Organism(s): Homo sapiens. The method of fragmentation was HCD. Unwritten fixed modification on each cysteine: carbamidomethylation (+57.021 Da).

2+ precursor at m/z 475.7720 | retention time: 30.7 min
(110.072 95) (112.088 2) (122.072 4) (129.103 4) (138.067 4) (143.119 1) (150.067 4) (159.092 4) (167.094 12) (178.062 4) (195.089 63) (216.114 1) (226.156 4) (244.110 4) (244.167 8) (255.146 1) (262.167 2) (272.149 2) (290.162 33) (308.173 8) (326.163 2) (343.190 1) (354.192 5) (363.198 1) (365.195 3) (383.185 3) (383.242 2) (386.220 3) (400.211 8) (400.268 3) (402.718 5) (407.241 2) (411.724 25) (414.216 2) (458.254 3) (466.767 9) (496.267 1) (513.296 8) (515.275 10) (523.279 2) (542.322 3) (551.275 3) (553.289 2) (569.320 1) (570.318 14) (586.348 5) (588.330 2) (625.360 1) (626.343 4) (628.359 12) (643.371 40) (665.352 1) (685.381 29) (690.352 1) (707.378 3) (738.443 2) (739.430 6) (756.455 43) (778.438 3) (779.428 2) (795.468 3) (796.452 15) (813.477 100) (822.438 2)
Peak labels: 244.167 y2 +PK, 400.268 y3 +R, 586.348 y4 +W, 643.371 y5 +G, 756.455 y6 +L, 813.477 y7 +G, 407.241 y7 2+, 195.089 b2 +HG, 308.173 b3 +L, 365.195 b4 +G, 551.275 b5 +W, 707.378 b6 +R, 354.192 b6 2+, 402.718 b7 2+ +P, 129.103 y1-H2O, 226.156 y2-H2O, 383.242 y3-NH3, 569.320 y4-NH3, 626.343 y5-NH3, 739.430 y6-NH3, 796.452 y7-NH3, 290.162 b3-H2O, 690.352 b6-NH3, 167.094 a2, 523.279 a5, 466.767 prec-H2O 2+, 216.114 GW-CO internal, 244.110 GW internal, 343.190 WR internal, 400.211 GWR internal, 414.216 GLGW internal, 513.296 LGWR internal, 110.072 Imm-H, 112.088 Imm-R-NH3, 159.092 Imm-W
Leading candidate: HGLGWRPK
Probability correct: 99%
PTMs: none | Molecular formula: C44H67N15O9 | Mass error: +5.1 ppm | Matched intensity: 77% | Cleavages seen: 7 of 7 | Protein: dTDP-D-glucose 4,6-dehydratase (TGDS, O95455) | Protein's organism: Homo sapiens | Stretches of unproven order: none